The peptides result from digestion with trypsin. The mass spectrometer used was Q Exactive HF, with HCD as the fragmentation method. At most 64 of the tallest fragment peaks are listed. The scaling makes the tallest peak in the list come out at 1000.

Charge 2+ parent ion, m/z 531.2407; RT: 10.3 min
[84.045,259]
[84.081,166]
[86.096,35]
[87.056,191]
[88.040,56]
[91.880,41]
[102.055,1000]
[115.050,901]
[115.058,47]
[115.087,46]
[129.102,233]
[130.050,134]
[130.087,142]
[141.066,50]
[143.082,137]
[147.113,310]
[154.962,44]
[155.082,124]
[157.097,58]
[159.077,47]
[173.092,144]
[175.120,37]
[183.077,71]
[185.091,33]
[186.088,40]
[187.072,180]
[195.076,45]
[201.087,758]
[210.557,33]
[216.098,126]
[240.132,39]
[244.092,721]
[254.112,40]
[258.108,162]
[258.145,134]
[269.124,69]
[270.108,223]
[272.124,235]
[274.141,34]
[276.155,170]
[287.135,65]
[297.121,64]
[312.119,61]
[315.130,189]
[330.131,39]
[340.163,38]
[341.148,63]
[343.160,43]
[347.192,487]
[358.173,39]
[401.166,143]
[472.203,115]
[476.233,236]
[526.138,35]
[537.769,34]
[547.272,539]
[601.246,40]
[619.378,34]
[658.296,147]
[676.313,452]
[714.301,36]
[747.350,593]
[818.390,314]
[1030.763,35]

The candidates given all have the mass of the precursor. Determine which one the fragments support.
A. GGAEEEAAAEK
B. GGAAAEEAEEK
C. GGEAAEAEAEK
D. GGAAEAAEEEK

Option C: GGEAAEAEAEK. The b and y ion matches total 7 for A, 5 for B, 12 for C and 5 for D.

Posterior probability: 99%
Peak identities: 84.045 -> imm(E-H2O), 84.081 -> imm(K-NH3), 87.056 -> a2, 102.055 -> imm(E), 115.050 -> b2, 115.087 -> internal AA-CO, 129.102 -> y1-H2O, 130.087 -> y1-NH3, 143.082 -> internal AA, 147.113 -> y1, 159.077 -> internal GE-CO, 173.092 -> internal EA-CO, 183.077 -> internal EA-H2O, 187.072 -> internal GE, 201.087 -> internal EA, 216.098 -> a3, 244.092 -> b3, 254.112 -> internal EAA-H2O, 258.108 -> internal GEA, 258.145 -> y2-H2O, 272.124 -> internal EAA, 274.141 -> y5++, 276.155 -> y2, 287.135 -> a4, 297.121 -> b4-H2O, 312.119 -> internal EAE-H2O, 315.130 -> b4, 330.131 -> internal EAE, 343.160 -> internal AAEA, 347.192 -> y3, 401.166 -> internal EAAE, 476.233 -> y4, 547.272 -> y5, 676.313 -> y6, 747.350 -> y7, 818.390 -> y8